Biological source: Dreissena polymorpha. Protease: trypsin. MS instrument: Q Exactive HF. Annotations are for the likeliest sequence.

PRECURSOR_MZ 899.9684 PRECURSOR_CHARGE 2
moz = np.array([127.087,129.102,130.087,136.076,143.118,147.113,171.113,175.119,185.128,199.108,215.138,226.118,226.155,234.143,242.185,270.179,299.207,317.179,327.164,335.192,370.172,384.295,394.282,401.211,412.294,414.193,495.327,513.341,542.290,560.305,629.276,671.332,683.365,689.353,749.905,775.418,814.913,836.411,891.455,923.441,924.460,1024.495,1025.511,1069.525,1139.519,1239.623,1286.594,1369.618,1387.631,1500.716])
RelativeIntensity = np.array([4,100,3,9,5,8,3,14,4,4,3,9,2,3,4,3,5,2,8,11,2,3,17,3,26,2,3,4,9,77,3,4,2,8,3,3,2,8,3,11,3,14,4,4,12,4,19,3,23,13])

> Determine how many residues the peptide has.
The peptide has 16 residues.

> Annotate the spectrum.
129.102: y1-H2O; 560.305: y5; 412.294: b4; 1387.631: y12; 1286.594: y11; 394.282: b4-H2O; 1024.495: y9; 1500.716: y13; 1139.519: y10; 335.192: y3; 923.441: y8; 542.290: y5-H2O; 226.118: internal PQ; 147.113: y1; 836.411: y7; 689.353: y6; 327.164: internal PQT; 299.207: b3; 143.118: a2; 513.341: b5; 242.185: internal LK; 1239.623: b11; 671.332: y6-H2O; 384.295: a4; 130.087: y1-NH3; 1369.618: y12-H2O; 234.143: y2; 215.138: internal LT; 495.327: b5-H2O; 891.455: precursor-NH3 2+; 171.113: b2; 317.179: y3-H2O; 814.913: y14 2+

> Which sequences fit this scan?
GLKLTFDTSFEPQTSK
Conf.: 99%
Alternative assignments: -

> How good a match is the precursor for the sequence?
The calculated m/z equals 899.9647; accordingly, the error equals +4.1 ppm.

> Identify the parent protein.
Voltage-dependent anion-selective channel protein 2 (DPMN_181893, A0A9D4DEK2), residues 93 to 108.